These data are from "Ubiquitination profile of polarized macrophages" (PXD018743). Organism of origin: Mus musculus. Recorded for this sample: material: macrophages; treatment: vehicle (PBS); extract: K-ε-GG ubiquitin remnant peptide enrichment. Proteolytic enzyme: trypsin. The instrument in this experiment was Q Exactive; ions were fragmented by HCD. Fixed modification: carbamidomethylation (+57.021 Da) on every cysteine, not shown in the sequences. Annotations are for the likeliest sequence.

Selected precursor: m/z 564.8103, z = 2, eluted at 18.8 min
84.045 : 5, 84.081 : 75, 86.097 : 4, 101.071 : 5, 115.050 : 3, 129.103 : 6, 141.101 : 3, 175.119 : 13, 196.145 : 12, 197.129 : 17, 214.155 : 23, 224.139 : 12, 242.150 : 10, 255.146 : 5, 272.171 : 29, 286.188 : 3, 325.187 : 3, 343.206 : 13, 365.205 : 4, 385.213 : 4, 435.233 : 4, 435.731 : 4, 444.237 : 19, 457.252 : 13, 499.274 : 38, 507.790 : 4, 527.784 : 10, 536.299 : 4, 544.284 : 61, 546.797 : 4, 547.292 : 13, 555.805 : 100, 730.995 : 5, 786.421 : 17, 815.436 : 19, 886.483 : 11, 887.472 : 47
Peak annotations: 175.119 y1 +R | 272.171 y2 +P | 343.206 y3 +A | 457.252 y4 +N | 544.284 y5 +S | 887.472 y7 +TK[GG] | 444.237 y7²⁺ | 242.150 b2 +QL | 786.421 b6 | 255.146 y2-NH3 | 435.233 y7-H2O²⁺ | 435.731 y7-NH3²⁺ | 224.139 b2-H2O | 325.187 b3-H2O | 101.071 a1 | 214.155 a2 | 555.805 prec-H2O²⁺ | 84.045 immonium Q-NH3 | 86.097 immonium L/I
Peptide matches:
- QLTK[GG]SNAPR - 99%
Chemical formula: C46H81N17O16; Calculated mass: 1127.6047 Da; Error: +1.2 ppm; Bond coverage: 6 of 8; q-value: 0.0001; Source protein: Glutamate dehydrogenase 1, mitochondrial (Glud1, P26443); Taxon: Mus musculus; Measured neutral mass: 1127.606 Da; Order taken from the database: Q1-L2, T3-K4